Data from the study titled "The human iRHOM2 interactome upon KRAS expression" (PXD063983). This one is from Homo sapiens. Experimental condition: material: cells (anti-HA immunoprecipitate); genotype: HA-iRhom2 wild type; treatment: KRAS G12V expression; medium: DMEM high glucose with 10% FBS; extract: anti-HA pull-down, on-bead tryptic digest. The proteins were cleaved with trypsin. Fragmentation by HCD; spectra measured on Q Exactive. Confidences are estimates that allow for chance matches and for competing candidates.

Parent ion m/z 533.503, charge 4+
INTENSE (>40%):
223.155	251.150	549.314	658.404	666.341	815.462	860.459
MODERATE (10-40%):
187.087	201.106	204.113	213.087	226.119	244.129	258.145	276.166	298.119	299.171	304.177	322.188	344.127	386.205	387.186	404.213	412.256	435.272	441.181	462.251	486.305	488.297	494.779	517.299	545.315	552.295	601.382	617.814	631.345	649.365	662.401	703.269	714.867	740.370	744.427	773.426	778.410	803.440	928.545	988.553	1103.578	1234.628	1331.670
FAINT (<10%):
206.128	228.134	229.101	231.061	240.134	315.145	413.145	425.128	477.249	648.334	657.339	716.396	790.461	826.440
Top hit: WQDDTGPPMDKSDLGQK(cam)R, fair, 70%
Neutral mass: 2129.983 Da
Ion assignments: y3 = 488.30; y4 = 545.32; y5 = 658.40; y6 = 773.43; y7 = 860.46; y8 = 988.55; y8++ = 494.78; y9 = 1103.58; y9++ = 552.30; y10 = 1234.63; y10++ = 617.81; y11 = 1331.67; y11++ = 666.34; y12++ = 714.87; b2 = 315.15; b6 = 703.27; y11-H2O++ = 657.34; b2-NH3 = 298.12; b3-NH3 = 413.15; internal LGQ = 299.17; internal PMD = 344.13; internal PPMD = 441.18